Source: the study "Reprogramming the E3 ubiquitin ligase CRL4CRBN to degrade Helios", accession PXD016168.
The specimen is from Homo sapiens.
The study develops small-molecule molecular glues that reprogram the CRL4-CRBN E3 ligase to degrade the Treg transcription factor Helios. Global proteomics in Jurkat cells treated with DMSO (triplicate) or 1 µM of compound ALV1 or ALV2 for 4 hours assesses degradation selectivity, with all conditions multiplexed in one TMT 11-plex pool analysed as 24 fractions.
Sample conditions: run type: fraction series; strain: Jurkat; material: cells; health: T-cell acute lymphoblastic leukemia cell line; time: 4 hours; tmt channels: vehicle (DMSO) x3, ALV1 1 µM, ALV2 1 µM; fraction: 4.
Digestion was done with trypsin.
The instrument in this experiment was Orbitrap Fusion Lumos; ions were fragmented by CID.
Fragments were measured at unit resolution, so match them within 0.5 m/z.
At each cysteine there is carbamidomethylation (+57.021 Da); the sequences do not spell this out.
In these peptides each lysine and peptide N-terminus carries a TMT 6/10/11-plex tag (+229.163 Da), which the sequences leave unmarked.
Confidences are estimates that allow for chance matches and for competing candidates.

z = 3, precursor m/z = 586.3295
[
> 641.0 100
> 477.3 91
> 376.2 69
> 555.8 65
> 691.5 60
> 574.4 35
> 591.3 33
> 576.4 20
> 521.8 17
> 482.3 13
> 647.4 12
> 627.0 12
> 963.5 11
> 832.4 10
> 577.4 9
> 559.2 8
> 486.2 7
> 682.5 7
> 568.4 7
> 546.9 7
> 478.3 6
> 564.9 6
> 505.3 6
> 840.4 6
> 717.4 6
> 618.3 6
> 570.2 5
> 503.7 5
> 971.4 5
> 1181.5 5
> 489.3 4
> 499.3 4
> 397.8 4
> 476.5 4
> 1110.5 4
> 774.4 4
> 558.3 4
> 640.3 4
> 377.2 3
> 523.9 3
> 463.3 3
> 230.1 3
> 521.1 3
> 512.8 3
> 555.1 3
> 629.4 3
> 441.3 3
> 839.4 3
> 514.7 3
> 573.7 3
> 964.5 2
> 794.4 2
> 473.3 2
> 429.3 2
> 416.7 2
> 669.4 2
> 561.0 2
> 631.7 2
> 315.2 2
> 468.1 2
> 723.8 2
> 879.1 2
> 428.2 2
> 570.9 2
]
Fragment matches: 315.2: a1, 376.2: y1, 377.2: y1 M+1, 397.8: y5^2+, 416.7: b5^2+, 429.3: a2, 463.3: y6^2+, 477.3: y2, 478.3: y2 M+1, 482.3: b6^2+, 555.8: b7^2+, 576.4: y3, 577.4: y3 M+1, 591.3: b8^2+, 629.4: y4-H2O, 641.0: b9^2+, 647.4: y4, 691.5: b10^2+, 717.4: b4, 794.4: y5, 832.4: b5, 963.5: b6, 964.5: b6 M+1, 1110.5: b7, 1181.5: b8
Match: LNIFDMM[+15.9949]AVTK - 99%
Modifications: oxidation on M7
Calculated monoisotopic mass: 1755.9669 Da
Precursor mass error: -0.1 ppm
Source protein: Small ribosomal subunit protein mS31 (MRPS31, Q92665)
Organism: Homo sapiens
Precursor neutral mass: 1755.967 Da
Residues whose order the peaks leave open: L1-F4